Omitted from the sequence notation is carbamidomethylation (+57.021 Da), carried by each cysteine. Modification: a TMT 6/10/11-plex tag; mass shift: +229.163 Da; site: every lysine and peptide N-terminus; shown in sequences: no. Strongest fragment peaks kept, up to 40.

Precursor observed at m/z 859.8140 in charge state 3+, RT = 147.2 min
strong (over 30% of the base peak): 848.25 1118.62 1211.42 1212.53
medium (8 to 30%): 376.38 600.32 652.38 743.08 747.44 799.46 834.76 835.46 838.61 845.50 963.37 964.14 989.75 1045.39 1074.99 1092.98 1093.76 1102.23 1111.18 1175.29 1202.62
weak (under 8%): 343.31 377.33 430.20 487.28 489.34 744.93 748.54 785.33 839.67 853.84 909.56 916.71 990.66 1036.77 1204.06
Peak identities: nothing assigned
Leading candidate: not identified
Neutral mass: 2576.420 Da

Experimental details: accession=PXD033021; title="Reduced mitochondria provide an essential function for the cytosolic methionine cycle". Sample organism: Paratrimastix pyriformis. Experimental condition: material: cells; tmt channels: differential centrifugation subcellular fractions (LOPIT). Proteins were subjected to digestion with trypsin. Spectra were recorded on Orbitrap Fusion using CID fragmentation. Fragment tolerance: 0.5 m/z.